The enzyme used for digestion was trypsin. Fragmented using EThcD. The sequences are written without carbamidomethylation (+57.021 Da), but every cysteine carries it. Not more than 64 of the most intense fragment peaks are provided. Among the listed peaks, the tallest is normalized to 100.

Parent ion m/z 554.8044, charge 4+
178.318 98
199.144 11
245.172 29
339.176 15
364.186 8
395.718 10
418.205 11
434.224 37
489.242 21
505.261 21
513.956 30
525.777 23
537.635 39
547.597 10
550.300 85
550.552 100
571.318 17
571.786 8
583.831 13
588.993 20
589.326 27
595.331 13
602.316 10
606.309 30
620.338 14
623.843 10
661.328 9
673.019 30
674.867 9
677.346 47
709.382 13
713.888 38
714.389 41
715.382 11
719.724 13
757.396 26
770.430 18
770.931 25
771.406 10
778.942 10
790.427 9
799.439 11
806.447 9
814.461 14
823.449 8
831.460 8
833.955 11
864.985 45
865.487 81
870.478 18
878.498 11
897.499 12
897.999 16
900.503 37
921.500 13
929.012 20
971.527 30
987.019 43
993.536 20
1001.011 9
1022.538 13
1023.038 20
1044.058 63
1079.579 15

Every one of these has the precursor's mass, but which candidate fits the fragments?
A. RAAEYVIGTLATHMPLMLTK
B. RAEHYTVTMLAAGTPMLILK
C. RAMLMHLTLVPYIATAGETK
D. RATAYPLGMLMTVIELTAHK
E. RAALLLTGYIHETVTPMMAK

C (RAMLMHLTLVPYIATAGETK). b, y, c and z ions matched to peaks: 7 for A, 4 for B, 34 for C, 8 for D and 5 for E.

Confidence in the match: high, 99%
Assigned peaks:
434.224  y4
505.261  y5
606.309  y6
677.346  y7
339.176  y7^2+
790.427  y8
395.718  y8^2+
525.777  y10^2+
418.205  z4
489.242  z5
661.328  z7
623.843  z12^2+
799.439  z15^2+
921.500  z17^2+
987.019  z18^2+
1022.538  z19^2+
583.831  b10^2+
713.888  b12^2+
770.430  b13^2+
513.956  b13^3+
537.635  b14^3+
571.318  b15^3+
245.172  c2
620.338  c5
757.396  c6
870.478  c7
971.527  c8
778.942  c13^2+
814.461  c14^2+
864.985  c15^2+
900.503  c16^2+
929.012  c17^2+
993.536  c18^2+
1044.058  c19^2+
550.300  p-H2O^4+
550.552  p-NH3^4+
714.389  b12^2+ 13C
770.931  b13^2+ 13C
865.487  c15^2+ 13C
1023.038  z19^2+ 13C